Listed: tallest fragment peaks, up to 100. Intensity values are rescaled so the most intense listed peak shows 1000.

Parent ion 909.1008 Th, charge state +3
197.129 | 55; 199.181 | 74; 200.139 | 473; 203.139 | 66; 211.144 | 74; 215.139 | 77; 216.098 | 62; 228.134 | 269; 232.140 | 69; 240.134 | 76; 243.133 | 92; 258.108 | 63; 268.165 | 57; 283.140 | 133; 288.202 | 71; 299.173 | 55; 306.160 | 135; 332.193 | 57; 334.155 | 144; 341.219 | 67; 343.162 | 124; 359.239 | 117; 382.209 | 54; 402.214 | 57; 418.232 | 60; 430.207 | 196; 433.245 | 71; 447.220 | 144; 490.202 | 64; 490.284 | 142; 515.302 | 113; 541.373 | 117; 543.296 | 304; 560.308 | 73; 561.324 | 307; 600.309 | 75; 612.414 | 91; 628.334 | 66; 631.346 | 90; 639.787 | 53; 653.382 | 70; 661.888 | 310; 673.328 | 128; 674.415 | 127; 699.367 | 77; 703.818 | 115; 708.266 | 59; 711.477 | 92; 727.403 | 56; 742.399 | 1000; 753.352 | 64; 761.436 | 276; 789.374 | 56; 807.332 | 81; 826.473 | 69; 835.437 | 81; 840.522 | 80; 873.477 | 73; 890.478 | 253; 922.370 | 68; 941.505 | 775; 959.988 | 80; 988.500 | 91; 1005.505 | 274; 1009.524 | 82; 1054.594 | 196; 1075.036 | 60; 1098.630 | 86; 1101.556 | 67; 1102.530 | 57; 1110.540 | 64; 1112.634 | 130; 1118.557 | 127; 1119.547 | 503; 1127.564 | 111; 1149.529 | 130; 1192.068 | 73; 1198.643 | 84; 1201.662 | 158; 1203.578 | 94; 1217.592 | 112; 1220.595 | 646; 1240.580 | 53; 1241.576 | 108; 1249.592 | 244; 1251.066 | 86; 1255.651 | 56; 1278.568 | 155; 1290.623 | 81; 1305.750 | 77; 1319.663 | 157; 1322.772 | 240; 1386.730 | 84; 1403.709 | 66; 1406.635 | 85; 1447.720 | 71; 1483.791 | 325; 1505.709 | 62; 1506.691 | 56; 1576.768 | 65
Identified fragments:
- 1220.595: y11
- 1119.547: y10
- 200.139: a2
- 561.324: y5
- 761.436: y7
- 1005.505: y9
- 228.134: b2
- 890.478: y8
- 1249.592: y22^2+
- 1319.663: y12
- 1278.568: b11
- 490.284: y4
- 1149.529: b10
- 1118.557: y20^2+
- 343.162: b3
- 359.239: y3
- 703.818: b12^2+
- 1217.592: y22-64^2+
- 1203.578: y11-17
- 1406.635: b12
- 1009.524: y18^2+
- 807.332: b7
- 959.988: y17^2+
- 1192.068: y21^2+
- 1447.720: y13
- 288.202: y2
- 922.370: b8
- 1101.556: y10-18
- 1576.768: y14
- 490.202: b4
- 753.352: b13^2+
- 258.108: internal-EQ
- 1505.709: b13
- 216.098: internal-TN
- 1075.036: y19^2+
- 708.266: b6
- 1102.530: y10-17
- 1240.580: y22-18^2+
- 639.787: b11^2+
Ranked matches:
#1 NLDM(+15.99)SMVDKVEQVTNDESIAMALR (secure)
Mods: oxidation on M4
Elemental formula: C111H189N31O42S3
Theoretical neutral mass: 2724.2769 Da
Share of listed intensity explained: 43%
Measured neutral mass: 2724.281 Da
Probably co-isolated: FWPGGAFLPEQEIIGR, charge 2, m/z 908.98; its peaks: y2 232.140, b2 334.155, y8 941.505, y9 1054.594, y10 1201.662, y13 1386.730, y14 1483.791

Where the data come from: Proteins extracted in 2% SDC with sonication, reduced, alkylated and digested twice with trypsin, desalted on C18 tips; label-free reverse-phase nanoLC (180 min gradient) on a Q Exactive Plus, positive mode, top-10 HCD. Sample details: organism: Synechococcus; treatment: cyanophage infection. Protein cleavage by trypsin. Fragmentation by HCD.